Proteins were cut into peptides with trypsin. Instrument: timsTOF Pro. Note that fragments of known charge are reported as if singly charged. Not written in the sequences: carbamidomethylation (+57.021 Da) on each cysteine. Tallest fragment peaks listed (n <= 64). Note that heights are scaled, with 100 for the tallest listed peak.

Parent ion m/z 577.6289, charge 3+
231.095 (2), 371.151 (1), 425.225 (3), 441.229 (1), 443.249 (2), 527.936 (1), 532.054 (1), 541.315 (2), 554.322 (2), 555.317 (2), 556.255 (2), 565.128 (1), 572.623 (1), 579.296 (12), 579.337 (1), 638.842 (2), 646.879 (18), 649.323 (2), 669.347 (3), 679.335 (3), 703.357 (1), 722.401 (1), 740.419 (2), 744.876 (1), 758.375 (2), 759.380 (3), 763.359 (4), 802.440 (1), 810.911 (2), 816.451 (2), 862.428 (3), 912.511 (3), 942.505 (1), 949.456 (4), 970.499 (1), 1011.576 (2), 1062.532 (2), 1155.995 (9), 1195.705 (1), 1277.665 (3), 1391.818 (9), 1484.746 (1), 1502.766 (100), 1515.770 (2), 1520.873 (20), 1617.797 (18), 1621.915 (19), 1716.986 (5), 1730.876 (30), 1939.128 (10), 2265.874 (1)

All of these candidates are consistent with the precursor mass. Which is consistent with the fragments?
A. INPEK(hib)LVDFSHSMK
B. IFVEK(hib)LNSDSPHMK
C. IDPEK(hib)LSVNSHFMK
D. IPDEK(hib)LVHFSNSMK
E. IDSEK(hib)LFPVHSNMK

The answer is C, IDPEK(hib)LSVNSHFMK. Matched b and y ions by option: 2 for A, 1 for B, 11 for C, 6 for D and 2 for E.

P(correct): 0.90
Assignments: y3 (425.225) | int PEK(hib)L (554.322) | y10²⁺ (638.842) | y5 (649.323) | b5 (669.347) | y11²⁺ (703.357) | int PEK(hib)LSV (740.419) | y6 (763.359) | y7 (862.428) | y8 (949.456) | y9 (1062.532) | y12-H2O (1484.746) | y12 (1502.766) | y13 (1617.797) | prec (1730.876)